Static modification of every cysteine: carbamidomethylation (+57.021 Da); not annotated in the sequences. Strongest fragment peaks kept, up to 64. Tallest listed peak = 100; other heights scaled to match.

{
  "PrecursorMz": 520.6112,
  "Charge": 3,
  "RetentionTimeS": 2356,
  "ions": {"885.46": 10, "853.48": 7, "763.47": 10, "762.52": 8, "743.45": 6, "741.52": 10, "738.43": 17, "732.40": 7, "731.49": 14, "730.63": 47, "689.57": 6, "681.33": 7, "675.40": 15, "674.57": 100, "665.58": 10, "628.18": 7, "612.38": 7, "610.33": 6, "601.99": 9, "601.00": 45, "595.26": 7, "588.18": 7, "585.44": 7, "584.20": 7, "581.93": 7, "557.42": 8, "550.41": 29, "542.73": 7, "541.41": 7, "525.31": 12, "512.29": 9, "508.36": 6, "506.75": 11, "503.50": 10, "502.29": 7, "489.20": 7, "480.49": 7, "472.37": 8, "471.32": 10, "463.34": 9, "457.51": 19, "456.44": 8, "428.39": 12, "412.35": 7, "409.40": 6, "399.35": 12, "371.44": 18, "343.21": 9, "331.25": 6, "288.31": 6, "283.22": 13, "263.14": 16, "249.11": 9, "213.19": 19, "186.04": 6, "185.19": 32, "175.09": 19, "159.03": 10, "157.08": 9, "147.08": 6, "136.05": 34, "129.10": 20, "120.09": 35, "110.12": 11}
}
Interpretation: VLFTSVGDSEPPRR 99%
Mass error: +0.9 ppm | Explained intensity: 49% | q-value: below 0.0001 | Organism: Toxoplasma gondii | Order taken from the database: G7-D8, S9-E10
Identified fragments: y1 = 175.09 | y2 = 331.25 | y3 = 428.39 | y4 = 525.31 | y6 = 741.52 | y6^2+ = 371.44 | y8^2+ = 457.51 | y9^2+ = 506.75 | y10^2+ = 550.41 | y11^2+ = 601.00 | y12^2+ = 674.57 | y13^2+ = 730.63 | b2 = 213.19 | y1-H2O = 157.08 | y4-NH3 = 508.36 | a2 = 185.19 | imm F = 120.09

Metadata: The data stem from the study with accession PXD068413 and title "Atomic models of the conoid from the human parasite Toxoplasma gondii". Material from Toxoplasma gondii was analysed. Proteolysis: trypsin. Which instrument? Orbitrap Eclipse. Fragment m/z values are accurate only to about 0.5.